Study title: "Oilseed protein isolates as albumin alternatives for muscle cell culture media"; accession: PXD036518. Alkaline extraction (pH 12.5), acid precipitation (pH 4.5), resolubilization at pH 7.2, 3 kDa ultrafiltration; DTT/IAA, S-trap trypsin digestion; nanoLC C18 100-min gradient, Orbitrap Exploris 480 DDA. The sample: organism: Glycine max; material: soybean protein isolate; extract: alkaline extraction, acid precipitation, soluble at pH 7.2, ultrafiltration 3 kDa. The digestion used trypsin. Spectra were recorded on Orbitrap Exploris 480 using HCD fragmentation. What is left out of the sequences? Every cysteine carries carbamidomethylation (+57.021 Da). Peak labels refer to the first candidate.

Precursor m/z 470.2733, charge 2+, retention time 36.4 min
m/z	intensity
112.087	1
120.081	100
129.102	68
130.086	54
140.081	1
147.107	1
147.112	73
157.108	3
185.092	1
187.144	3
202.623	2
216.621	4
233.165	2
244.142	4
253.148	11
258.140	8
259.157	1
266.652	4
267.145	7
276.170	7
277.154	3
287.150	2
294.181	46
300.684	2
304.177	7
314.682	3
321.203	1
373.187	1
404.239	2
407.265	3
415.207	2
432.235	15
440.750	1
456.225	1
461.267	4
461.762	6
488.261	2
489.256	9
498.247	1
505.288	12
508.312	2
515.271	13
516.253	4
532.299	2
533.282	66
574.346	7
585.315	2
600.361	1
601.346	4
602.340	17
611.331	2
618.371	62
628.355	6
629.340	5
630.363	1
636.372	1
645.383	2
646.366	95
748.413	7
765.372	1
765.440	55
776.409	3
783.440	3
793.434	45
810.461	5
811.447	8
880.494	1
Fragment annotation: 147.112: y1 | 294.181: y2 | 407.265: y3 | 508.312: y4 | 636.372: y5 | 783.440: y6 | 304.177: b2 | 432.235: b3 | 533.282: b4 | 267.145: b4²⁺ | 646.366: b5 | 793.434: b6 | 129.102: y1-H2O | 130.086: y1-NH3 | 276.170: y2-H2O | 277.154: y2-NH3 | 287.150: b2-NH3 | 415.207: b3-NH3 | 515.271: b4-H2O | 516.253: b4-NH3 | 258.140: b4-H2O²⁺ | 628.355: b5-H2O | 629.340: b5-NH3 | 314.682: b5-H2O²⁺ | 776.409: b6-NH3 | 404.239: a3 | 505.288: a4 | 618.371: a5 | 765.440: a6 | 461.267: precursor-H2O²⁺ | 461.762: precursor-NH3²⁺ | 112.087: imm(R-NH3) | 120.081: imm(F)
Possible peptides:
- RFQTLFK [0.99]
Molecular formula: C45H70N12O10
Precursor mass error: -1.8 ppm
Order not fixed by the main ion series: none